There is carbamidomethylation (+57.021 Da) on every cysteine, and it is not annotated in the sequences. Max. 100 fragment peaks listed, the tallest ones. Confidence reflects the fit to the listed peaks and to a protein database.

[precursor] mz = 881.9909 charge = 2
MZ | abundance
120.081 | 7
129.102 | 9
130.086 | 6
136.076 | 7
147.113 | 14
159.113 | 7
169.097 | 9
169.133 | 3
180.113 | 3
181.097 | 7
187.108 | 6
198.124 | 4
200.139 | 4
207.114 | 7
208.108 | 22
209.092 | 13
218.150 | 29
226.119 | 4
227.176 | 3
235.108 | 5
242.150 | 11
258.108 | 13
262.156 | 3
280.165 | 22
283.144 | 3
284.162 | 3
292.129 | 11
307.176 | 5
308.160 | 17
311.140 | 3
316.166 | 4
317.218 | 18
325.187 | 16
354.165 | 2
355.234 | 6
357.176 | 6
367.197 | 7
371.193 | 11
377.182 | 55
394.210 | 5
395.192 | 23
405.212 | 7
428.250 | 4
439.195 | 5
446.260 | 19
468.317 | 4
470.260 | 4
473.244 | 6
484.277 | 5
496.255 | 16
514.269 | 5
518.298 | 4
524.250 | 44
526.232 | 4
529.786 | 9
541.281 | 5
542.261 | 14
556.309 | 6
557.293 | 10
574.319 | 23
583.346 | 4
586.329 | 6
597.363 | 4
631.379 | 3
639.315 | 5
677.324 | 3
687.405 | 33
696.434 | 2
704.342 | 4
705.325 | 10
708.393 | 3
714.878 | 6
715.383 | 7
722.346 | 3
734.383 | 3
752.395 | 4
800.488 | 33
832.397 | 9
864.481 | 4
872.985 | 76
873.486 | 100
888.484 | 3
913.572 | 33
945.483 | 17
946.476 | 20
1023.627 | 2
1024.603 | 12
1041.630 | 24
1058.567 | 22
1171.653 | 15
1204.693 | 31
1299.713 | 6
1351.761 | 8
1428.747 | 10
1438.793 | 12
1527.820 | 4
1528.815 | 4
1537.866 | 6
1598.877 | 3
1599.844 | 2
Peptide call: QPVSFYQLLLQEVAK [99%]
Modifications: none
Chemical formula: C83H131N19O23
Theoretical neutral mass: 1761.9665 Da
Mass error: +0.4 ppm
Bond coverage: 13 of 14
Measured neutral mass: 1761.967 Da
Peak labels: 147.113 = y1+; 218.150 = y2+; 317.218 = y3+; 446.260 = y4+; 574.319 = y5+; 687.405 = y6+; 800.488 = y7+; 913.572 = y8+; 1041.630 = y9+; 1204.693 = y10+; 1351.761 = y11+; 1438.793 = y12+; 1537.866 = y13+; 226.119 = b2+; 325.187 = b3+; 722.346 = b6+; 129.102 = y1-H2O+; 130.086 = y1-NH3+; 200.139 = y2-H2O+; 428.250 = y4-H2O+; 556.309 = y5-H2O+; 557.293 = y5-NH3+; 1023.627 = y9-H2O+; 1024.603 = y9-NH3+; 208.108 = b2-H2O+; 209.092 = b2-NH3+; 307.176 = b3-H2O+; 308.160 = b3-NH3+; 394.210 = b4-H2O+; 395.192 = b4-NH3+; 541.281 = b5-H2O+; 542.261 = b5-NH3+; 704.342 = b6-H2O+; 705.325 = b6-NH3+; 832.397 = b7-H2O+; 945.483 = b8-H2O+; 1058.567 = b9-H2O+; 1171.653 = b10-H2O+; 1299.713 = b11-H2O+; 1428.747 = b12-H2O+; 1527.820 = b13-H2O+; 1528.815 = b13-NH3+; 1599.844 = b14-NH3+; 198.124 = a2+; 872.985 = prec-H2O++; 159.113 = int VS-CO; 169.097 = int VS-H2O; 187.108 = int VS; 207.114 = int SF-CO; 227.176 = int LL; 235.108 = int SF; 242.150 = int QL; 258.108 = int QE; 283.144 = int FY-CO; 284.162 = int PVS; 292.129 = int YQ; 311.140 = int FY; 355.234 = int QLL; 357.176 = int QEV; 371.193 = int LQE; 405.212 = int YQL; 439.195 = int FYQ; 468.317 = int QLLL; 470.260 = int LQEV; 484.277 = int LLQE; 518.298 = int YQLL; 526.232 = int SFYQ; 120.081 = Imm-F; 136.076 = Imm-Y; 873.486 = prec-H2O++ iso1

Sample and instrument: Recorded for this sample: run type: standard. The technique used to fragment the peptides was HCD. These are synthetic peptides, not a digest.